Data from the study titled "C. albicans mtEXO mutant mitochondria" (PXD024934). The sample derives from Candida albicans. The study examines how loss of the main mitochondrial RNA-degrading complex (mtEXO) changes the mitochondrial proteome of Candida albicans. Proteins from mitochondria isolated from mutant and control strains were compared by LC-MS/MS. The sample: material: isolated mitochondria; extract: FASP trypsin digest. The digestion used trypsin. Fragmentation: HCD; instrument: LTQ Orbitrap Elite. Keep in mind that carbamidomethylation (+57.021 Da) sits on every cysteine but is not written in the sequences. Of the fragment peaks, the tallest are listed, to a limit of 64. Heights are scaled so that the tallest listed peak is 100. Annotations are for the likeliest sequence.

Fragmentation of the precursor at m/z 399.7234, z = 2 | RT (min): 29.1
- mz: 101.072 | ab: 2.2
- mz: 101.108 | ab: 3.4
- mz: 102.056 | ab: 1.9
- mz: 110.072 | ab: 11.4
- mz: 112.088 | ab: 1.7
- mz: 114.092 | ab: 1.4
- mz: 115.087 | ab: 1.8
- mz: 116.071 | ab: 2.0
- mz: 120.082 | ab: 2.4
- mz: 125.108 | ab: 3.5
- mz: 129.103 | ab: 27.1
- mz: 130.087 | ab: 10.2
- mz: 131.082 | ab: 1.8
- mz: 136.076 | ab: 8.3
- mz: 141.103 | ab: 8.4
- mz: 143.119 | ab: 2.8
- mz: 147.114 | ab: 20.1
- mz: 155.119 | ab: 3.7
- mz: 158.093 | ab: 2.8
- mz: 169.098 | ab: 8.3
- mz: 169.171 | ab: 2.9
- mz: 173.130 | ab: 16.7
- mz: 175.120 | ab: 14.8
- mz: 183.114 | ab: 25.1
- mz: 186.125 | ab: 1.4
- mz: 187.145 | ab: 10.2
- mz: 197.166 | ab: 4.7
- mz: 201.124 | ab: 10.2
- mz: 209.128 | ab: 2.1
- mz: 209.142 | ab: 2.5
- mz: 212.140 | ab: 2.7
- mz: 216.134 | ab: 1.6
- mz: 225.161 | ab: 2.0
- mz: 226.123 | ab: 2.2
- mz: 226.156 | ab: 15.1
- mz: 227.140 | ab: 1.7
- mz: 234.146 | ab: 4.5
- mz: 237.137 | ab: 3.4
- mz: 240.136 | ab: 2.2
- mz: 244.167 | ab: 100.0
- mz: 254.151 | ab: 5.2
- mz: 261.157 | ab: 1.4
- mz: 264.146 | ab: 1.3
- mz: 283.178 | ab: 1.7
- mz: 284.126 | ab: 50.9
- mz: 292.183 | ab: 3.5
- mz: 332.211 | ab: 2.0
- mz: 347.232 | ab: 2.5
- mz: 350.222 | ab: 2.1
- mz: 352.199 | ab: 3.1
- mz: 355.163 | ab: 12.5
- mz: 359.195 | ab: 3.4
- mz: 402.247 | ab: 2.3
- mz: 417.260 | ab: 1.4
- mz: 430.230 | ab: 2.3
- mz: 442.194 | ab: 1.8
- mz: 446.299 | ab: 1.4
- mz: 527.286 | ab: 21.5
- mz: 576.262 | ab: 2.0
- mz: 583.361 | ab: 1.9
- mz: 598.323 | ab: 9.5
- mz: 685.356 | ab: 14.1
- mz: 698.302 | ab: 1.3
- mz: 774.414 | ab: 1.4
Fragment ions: 101.108 = imm(K), 129.103 = y1-H2O, 130.087 = y1-NH3, 141.103 = AP-CO internal, 147.114 = y1, 169.098 = AP internal, 173.130 = a2, 183.114 = b2-H2O, 201.124 = b2, 226.156 = y2-H2O, 227.140 = y2-NH3, 240.136 = APA internal, 244.167 = y2, 254.151 = b3-H2O, 264.146 = y5++, 284.126 = PAD internal, 355.163 = APAD internal, 359.195 = y3, 430.230 = y4, 527.286 = y5, 598.323 = y6, 685.356 = y7
First choice: LSAPADPK
How sure: 0.99
Also possible: none found
Modifications: none | Elemental formula: C35H59N9O12 | Calculated monoisotopic mass: 797.4283 Da | Precursor mass error: +4.9 ppm | Explained intensity: 74% | Bonds covered: 7 of 7 | Source protein: ATP synthase subunit 4 (ATP4, Q59ZE0) | Location: 30-37 | Specificity: one end was not made by the enzyme | Order not fixed by the main ion series: none